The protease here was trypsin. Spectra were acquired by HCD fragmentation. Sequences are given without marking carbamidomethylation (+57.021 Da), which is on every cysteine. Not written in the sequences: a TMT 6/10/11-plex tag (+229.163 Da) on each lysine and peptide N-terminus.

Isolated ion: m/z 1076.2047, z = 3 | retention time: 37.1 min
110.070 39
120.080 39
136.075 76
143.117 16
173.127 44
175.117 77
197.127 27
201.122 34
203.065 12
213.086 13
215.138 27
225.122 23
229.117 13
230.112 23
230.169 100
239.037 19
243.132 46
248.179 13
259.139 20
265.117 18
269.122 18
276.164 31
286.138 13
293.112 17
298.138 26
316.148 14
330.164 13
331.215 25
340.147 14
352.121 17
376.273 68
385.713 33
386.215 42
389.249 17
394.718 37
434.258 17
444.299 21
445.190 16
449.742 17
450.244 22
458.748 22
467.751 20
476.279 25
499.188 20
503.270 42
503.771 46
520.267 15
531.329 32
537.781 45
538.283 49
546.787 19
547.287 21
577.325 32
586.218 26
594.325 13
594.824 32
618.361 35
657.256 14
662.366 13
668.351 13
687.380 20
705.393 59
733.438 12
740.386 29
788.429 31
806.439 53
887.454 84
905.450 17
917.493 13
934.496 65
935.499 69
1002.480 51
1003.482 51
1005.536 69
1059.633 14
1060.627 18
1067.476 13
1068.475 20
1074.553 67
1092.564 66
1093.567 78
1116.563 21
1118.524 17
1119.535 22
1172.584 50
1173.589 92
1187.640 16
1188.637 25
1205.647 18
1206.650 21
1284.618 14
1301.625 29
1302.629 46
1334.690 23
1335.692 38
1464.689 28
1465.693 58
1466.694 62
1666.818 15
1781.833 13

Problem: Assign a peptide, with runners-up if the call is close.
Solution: TLSSSTQASIEIDSLYEGIDFYTSITR
Match confidence: 99%
Not ruled out: none close

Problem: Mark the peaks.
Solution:
intact tag	230.17
y7	887.45
b9 isotope	1093.57
y1	175.12
Imm-Y	136.08
b8	1005.54
b7 isotope	935.50
b9-H2O	1074.55
b9	1092.56
b7	934.50
b5	705.39
b6	806.44
y8 isotope	1003.48
y8	1002.48
y10	1172.58
y11 isotope	1302.63
Imm-F	120.08
b4	618.36
b3	531.33
y5	577.33
b6-H2O	788.43
y2	276.16
y6	740.39
y11	1301.63
y12	1464.69
int IDS-H2O	298.14
y4	476.28
b1	331.22
b11	1334.69
b10 isotope	1206.65
b2	444.30
b5-H2O	687.38
y2-NH3	259.14
b10	1205.65
y3	389.25
int EIDS	445.19
b10-H2O	1187.64
int IDS	316.15
int SIE	330.16
int GID	286.14

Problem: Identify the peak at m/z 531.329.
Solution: The signal at m/z 531.329 is annotated b3: the first 3 residues (TLS), charge 1+.

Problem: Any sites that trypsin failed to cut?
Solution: No.